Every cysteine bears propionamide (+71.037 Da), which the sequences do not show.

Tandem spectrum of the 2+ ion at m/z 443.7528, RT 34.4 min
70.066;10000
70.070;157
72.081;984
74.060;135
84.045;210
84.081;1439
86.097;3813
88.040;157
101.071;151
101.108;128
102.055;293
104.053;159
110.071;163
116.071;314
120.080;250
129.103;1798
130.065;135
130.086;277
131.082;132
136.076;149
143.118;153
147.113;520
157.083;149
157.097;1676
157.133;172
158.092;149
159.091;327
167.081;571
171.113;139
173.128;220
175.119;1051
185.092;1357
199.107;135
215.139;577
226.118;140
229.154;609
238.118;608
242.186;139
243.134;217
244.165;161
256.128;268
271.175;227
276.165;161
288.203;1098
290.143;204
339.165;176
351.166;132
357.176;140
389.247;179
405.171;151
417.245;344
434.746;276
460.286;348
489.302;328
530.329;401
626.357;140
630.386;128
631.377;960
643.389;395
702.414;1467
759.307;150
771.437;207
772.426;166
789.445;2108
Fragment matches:
ion	m/z
y1	175.12
y2	288.20
y3	417.25
y4	530.33
y5	631.38
y6	702.41
y7	789.45
b2	185.09
b3	256.13
b4	357.18
y1-NH3	158.09
y2-NH3	271.18
y7-H2O	771.44
y7-NH3	772.43
b2-H2O	167.08
b3-H2O	238.12
b4-H2O	339.17
a2	157.10
parent-H2O++	434.75
int(TL)	215.14
int(LE)	243.13
imm(P)	70.07
imm(T)	74.06
imm(E-H2O)	84.05
imm(L/I)	86.10
imm(E)	102.06
Best candidate: PSATLELR - 0.99
Mods: none; Formula: C38H67N11O13; Theoretical neutral mass: 885.4920 Da; Mass error: -1.1 ppm; Protein match: Alpha-1B-glycoprotein (A1BG, Q2KJF1); Organism: Bos taurus; Observed mass: 885.491 Da; Order taken from the database: none

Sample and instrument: The sample material stems from Bos taurus. Conditions of this sample: strain: German Holstein; material: kidney cortex and medulla; medium: total mixed ration, 15% crude protein. Protease for the digest: trypsin. Acquired on Q Exactive HF.